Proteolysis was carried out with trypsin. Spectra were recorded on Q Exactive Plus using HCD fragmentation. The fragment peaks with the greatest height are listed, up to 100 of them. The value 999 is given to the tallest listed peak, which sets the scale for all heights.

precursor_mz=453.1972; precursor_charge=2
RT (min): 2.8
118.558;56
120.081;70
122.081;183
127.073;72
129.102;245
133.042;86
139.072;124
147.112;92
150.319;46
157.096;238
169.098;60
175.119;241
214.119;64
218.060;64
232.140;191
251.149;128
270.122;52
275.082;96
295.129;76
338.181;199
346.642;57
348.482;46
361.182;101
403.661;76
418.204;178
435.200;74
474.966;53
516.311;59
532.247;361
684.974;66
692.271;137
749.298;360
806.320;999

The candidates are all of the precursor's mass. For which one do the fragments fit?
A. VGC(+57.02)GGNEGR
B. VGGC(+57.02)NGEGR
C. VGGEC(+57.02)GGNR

B

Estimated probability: 99%
Peaks accounted for: a2 at 129.102, C(cam) immonium at 133.042, b2 at 157.096, y1 at 175.119, b3 at 214.119, int. GC(+57.02) at 218.060, y2 at 232.140, int. C(+57.02)N at 275.082, y6++ at 346.642, y3 at 361.182, y8++ at 403.661, y4 at 418.204, y5 at 532.247, y6 at 692.271, y7 at 749.298, y8 at 806.320